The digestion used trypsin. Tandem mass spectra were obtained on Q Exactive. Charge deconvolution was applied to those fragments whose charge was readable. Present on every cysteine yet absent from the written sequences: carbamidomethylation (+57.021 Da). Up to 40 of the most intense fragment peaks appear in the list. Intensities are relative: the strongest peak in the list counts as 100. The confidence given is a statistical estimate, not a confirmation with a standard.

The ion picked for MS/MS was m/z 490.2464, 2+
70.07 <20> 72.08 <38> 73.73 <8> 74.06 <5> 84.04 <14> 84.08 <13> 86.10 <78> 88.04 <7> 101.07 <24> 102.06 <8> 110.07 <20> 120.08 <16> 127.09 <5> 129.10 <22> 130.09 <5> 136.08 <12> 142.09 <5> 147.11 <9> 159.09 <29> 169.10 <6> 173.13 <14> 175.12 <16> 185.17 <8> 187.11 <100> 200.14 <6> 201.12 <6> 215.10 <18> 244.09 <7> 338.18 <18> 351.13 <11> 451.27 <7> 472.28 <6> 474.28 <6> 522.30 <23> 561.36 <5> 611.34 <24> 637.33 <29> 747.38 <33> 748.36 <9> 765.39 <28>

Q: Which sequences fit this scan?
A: DVQDALYR
Est. probability: 0.99

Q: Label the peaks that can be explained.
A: 72.08 = imm. V | 84.04 = imm. Q-NH3 | 86.10 = imm. L/I | 88.04 = a1 | 101.07 = imm. Q | 136.08 = imm. Y | 175.12 = y1 | 187.11 = a2 | 215.10 = b2 | 244.09 = internal-QD | 338.18 = y2 | 451.27 = y3 | 522.30 = y4 | 637.33 = y5 | 747.38 = y6-H2O | 748.36 = y6-NH3 | 765.39 = y6